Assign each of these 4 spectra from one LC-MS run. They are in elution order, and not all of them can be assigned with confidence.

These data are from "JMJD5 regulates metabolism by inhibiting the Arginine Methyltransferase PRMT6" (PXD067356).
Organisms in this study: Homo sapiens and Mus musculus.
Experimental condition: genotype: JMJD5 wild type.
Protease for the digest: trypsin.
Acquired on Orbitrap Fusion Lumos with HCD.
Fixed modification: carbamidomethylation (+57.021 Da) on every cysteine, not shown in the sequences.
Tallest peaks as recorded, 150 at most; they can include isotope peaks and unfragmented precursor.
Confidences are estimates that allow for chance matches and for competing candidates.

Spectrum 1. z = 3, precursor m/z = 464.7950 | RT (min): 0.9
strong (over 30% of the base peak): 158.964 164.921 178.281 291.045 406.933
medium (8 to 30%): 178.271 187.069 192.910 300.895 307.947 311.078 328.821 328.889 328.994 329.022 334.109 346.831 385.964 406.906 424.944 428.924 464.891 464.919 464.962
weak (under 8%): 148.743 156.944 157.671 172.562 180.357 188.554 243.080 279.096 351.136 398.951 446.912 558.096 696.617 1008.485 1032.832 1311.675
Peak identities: no assignments
Hits: no reliable match

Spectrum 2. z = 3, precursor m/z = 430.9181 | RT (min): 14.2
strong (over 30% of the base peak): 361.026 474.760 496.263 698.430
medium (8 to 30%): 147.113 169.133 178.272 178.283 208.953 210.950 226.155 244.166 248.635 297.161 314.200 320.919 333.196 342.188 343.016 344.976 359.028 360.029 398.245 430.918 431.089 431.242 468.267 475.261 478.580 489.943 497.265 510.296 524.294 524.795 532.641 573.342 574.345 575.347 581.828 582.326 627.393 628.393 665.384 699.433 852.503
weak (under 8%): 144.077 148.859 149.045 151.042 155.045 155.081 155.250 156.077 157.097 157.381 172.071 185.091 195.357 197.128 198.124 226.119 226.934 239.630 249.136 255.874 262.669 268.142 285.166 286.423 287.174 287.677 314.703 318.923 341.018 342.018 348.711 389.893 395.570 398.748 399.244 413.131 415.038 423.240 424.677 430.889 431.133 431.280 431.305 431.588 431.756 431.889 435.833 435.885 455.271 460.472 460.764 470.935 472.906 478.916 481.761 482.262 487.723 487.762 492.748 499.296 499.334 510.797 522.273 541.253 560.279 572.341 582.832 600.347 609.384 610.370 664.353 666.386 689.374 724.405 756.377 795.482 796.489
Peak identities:
* 147.113 = y_1
* 244.166 = y_2
* 499.334 = y_4
* 627.393 = y_5
* 314.200 = y_5²⁺
* 698.430 = y_6
* 795.482 = y_7
* 398.245 = y_7²⁺
* 852.503 = y_8
* 285.166 = b_3
* 342.188 = b_4
* 496.263 = b_6
* 248.635 = b_6²⁺
* 297.161 = b_7²⁺
* 664.353 = b_8
* 474.760 = b_10²⁺
* 524.294 = b_11²⁺
* 226.155 = y_2-H2O
* 610.370 = y_5-NH3
* 268.142 = b_3-NH3
* 239.630 = b_6-H2O²⁺
* 468.267 = a_6
* 430.918 = parent³⁺
* 155.081 = int(GP)
* 169.133 = int(VP-CO)
* 197.128 = int(VP)
* 226.119 = int(GPA)
* 455.271 = int(AQRV)
* 249.136 = b_6²⁺ M+1
* 314.703 = y_5²⁺ M+1
* 398.748 = y_7²⁺ M+1
* 475.261 = b_10²⁺ M+1
* 497.265 = b_6 M+1
* 524.795 = b_11²⁺ M+1
* 628.393 = y_5 M+1
* 699.433 = y_6 M+1
* 796.489 = y_7 M+1
Hits:
  GR[Methyl]GGPGPAQRVPK - 0.99

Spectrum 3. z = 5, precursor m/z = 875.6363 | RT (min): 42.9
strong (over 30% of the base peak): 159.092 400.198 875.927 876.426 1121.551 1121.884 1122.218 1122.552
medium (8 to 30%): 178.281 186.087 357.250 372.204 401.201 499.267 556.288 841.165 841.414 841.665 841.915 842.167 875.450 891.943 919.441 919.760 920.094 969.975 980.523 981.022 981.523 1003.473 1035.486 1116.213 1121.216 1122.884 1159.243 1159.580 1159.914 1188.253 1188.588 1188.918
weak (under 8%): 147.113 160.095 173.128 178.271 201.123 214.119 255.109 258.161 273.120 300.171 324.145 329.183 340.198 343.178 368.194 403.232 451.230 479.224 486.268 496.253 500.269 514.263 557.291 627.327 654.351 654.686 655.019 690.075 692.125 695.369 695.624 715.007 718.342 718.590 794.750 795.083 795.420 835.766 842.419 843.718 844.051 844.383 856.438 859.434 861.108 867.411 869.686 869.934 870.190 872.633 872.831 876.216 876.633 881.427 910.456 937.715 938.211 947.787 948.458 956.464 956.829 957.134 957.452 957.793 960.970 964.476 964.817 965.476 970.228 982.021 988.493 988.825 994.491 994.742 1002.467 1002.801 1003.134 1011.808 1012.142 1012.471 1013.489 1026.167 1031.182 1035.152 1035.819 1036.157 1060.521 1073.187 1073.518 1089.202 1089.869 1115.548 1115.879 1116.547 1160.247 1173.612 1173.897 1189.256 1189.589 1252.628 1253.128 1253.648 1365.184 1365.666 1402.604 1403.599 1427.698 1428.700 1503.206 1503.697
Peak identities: no assignments
Hits: no peptide assigned

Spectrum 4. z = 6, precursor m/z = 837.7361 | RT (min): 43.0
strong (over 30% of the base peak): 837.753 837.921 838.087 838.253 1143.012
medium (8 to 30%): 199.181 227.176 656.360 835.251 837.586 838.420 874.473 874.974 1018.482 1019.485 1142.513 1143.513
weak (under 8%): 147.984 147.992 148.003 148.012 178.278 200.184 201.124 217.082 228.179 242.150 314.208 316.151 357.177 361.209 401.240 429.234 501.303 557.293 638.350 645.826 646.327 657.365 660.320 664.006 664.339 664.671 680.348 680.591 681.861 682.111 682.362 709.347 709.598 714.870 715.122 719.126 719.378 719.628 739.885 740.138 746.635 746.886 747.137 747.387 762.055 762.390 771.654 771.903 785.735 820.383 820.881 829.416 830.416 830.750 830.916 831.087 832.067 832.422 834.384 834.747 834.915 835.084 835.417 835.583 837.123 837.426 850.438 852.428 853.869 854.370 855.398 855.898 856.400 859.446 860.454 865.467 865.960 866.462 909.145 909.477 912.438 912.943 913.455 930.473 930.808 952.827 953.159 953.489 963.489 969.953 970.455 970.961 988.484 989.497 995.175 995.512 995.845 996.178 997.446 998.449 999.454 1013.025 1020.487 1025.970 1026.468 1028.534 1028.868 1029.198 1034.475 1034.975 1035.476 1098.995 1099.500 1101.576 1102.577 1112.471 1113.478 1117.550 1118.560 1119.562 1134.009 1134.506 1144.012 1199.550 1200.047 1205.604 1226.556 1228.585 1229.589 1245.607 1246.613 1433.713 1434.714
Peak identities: no assignments
Hits: no peptide assigned